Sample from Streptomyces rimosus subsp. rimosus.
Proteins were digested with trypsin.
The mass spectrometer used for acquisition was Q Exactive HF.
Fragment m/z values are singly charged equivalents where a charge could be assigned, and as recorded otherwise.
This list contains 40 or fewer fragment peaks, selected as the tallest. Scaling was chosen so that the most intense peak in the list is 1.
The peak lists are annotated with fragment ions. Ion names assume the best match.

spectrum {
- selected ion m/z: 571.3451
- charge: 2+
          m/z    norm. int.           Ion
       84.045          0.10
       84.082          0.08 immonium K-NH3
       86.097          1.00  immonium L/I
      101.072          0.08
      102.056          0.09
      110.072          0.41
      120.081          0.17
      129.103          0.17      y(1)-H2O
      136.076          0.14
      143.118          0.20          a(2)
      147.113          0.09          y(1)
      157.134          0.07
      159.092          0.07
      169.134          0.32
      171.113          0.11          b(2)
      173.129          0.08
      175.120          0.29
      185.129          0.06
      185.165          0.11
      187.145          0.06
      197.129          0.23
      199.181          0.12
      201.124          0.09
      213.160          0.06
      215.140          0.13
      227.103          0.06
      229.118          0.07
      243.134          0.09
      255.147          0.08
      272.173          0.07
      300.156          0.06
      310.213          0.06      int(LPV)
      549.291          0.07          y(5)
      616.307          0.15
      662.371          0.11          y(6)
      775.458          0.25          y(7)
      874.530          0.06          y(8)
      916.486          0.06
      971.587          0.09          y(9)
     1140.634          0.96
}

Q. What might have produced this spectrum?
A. GLPVLLTDVSK [high]

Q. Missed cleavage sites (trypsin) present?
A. It has none.

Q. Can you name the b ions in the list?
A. b2.

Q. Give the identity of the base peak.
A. That peak, m/z 86.097, is immonium L/I: the immonium ion of leucine or isoleucine.

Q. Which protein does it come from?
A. 3-hydroxybutyryl-CoA dehydrogenase (mmgB2, A0ABY3YYY7), residues 45 to 55.